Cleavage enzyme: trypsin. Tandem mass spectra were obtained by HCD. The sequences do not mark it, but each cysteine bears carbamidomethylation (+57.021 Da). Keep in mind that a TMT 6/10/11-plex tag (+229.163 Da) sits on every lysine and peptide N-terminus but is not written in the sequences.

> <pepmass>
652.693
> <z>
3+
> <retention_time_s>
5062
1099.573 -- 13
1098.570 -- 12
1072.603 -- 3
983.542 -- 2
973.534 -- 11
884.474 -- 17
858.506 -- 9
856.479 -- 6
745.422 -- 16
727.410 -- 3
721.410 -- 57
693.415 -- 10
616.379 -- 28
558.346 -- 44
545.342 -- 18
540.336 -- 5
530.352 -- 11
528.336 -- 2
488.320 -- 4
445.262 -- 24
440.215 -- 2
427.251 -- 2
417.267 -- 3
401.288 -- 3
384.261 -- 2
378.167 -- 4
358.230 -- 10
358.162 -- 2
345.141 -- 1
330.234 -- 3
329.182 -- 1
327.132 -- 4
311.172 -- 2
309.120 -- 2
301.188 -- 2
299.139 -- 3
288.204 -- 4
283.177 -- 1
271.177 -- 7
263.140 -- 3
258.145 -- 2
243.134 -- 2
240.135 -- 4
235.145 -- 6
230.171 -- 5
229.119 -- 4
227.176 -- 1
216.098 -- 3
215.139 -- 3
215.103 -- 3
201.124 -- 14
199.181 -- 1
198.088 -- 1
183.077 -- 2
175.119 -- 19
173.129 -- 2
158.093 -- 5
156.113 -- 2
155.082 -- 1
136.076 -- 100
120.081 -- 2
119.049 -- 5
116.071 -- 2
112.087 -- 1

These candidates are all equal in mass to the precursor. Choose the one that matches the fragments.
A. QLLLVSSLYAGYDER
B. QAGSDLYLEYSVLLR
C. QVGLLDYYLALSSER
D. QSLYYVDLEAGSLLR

Candidate D.

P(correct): 0.99
Annotated peaks:
- 175.119: y(1)
- 288.204: y(2)
- 401.288: y(3)
- 488.320: y(4)
- 545.342: y(5)
- 616.379: y(6)
- 745.422: y(7)
- 858.506: y(8)
- 973.534: y(9)
- 1072.603: y(10)
- 358.230: b(1)
- 445.262: b(2)
- 558.346: b(3)
- 721.410: b(4)
- 884.474: b(5)
- 983.542: b(6)
- 1098.570: b(7)
- 158.093: y(1)-17
- 271.177: y(2)-17
- 384.261: y(3)-17
- 727.410: y(7)-18
- 427.251: b(2)-18
- 540.336: b(3)-18
- 330.234: a(1)
- 417.267: a(2)
- 530.352: a(3)
- 693.415: a(4)
- 856.479: a(5)
- 173.129: int(SL-28)
- 198.088: int(AGS-18)
- 199.181: int(LL-28)
- 201.124: int(SL)
- 215.103: int(VD)
- 215.139: int(LE-28)
- 216.098: int(AGS)
- 227.176: int(LL)
- 229.119: int(DL)
- 235.145: int(YV-28)
- 240.135: int(GSL-18)
- 243.134: int(LE)
- 258.145: int(GSL)
- 263.140: int(YV)
- 299.139: int(YY-28)
- 327.132: int(YY)
- 329.182: int(AGSL)
- 345.141: int(EAGS)
- 358.162: int(DLE)
- 378.167: int(YVD)
- 112.087: immonium R-17
- 136.076: immonium Y
- 230.171: intact tag
- 1099.573: b(7) iso1